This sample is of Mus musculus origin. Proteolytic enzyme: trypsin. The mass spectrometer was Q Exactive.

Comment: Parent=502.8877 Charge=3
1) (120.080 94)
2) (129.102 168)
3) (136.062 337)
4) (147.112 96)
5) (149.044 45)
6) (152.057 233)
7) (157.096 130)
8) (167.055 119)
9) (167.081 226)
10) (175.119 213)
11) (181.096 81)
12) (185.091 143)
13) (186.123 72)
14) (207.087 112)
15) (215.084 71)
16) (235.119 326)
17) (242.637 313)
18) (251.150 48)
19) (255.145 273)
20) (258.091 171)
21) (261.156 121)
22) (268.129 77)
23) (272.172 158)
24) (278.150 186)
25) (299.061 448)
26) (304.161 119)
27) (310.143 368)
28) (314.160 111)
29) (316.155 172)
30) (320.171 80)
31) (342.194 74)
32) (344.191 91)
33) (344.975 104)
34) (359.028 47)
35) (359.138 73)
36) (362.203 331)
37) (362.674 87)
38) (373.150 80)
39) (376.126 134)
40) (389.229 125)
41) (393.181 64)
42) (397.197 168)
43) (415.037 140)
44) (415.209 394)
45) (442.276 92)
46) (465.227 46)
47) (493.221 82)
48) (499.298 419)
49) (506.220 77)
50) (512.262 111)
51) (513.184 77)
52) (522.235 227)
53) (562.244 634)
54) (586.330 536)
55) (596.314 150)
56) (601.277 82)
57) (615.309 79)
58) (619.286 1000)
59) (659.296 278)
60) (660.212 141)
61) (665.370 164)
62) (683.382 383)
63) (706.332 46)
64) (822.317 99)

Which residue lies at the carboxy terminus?
That is lysine (K).

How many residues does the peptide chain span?
A total of 13 residues.

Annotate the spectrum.
129.102 -> y1-H2O; 147.112 -> y1; 186.123 -> y2-H2O; 261.156 -> y3; 310.143 -> y6(2+); 344.191 -> y4-H2O; 359.138 -> internal PC(+57.02)T; 362.203 -> y4; 376.126 -> internal C(+57.02)TGG; 415.209 -> y8(2+); 493.221 -> b8(2+); 522.235 -> y5; 601.277 -> y6-H2O; 619.286 -> y6; 660.212 -> b5-H2O

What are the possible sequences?
EMLHS(+79.97)PLPC(+57.02)TGGK
Assignment confidence: confident

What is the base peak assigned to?
The ion y6 accounts for m/z 619.286: the last 6 residues (PCTGGK), charge 1+.